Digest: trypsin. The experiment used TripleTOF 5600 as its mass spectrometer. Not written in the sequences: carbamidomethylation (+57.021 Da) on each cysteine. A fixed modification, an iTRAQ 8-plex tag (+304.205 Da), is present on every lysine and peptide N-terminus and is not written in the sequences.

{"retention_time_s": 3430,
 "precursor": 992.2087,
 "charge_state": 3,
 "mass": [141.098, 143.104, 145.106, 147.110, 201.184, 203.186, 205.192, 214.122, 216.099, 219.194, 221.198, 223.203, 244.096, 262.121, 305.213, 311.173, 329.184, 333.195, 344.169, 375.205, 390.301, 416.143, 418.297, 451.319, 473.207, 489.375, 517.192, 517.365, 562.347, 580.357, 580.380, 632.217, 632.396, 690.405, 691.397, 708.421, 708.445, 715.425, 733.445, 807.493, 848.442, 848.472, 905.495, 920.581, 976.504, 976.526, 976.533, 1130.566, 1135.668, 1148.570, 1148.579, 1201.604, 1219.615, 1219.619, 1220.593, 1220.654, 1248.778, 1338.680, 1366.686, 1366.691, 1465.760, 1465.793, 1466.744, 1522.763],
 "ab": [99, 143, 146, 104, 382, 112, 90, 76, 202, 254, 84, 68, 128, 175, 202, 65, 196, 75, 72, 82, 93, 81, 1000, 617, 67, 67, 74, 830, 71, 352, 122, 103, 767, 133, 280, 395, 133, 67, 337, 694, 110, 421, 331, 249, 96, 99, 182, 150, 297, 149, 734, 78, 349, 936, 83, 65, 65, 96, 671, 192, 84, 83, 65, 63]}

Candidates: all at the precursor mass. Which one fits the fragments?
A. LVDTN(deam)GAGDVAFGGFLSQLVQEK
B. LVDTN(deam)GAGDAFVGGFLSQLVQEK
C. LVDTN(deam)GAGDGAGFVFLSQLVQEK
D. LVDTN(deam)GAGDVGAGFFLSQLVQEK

Choose B, LVDTN(deam)GAGDAFVGGFLSQLVQEK. A count of matched b and y ions gives 16 for A, 18 for B, 14 for C and 14 for D.

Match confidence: firm, 99%
What each peak is: [(216.10, "int(SQ)"), (262.12, "int(GGF)"), (305.21, "cleaved tag"), (311.17, "int(LSQ-H2O)"), (329.18, "int(LSQ)"), (375.21, "int(AFVG)"), (390.30, "a1"), (418.30, "b1"), (451.32, "y1"), (489.38, "a2"), (517.37, "b2"), (562.35, "y2-H2O"), (580.36, "y2"), (632.40, "b3"), (690.41, "y3-H2O"), (691.40, "y3-NH3"), (708.42, "y3"), (715.43, "b4-H2O"), (733.45, "b4"), (807.49, "y4"), (848.47, "b5"), (905.50, "b6"), (920.58, "y5"), (976.53, "b7"), (1130.57, "b9-H2O"), (1135.67, "y7"), (1148.57, "b9"), (1201.60, "b10-H2O"), (1219.62, "b10"), (1366.69, "b11"), (1465.76, "b12"), (1522.76, "b13")]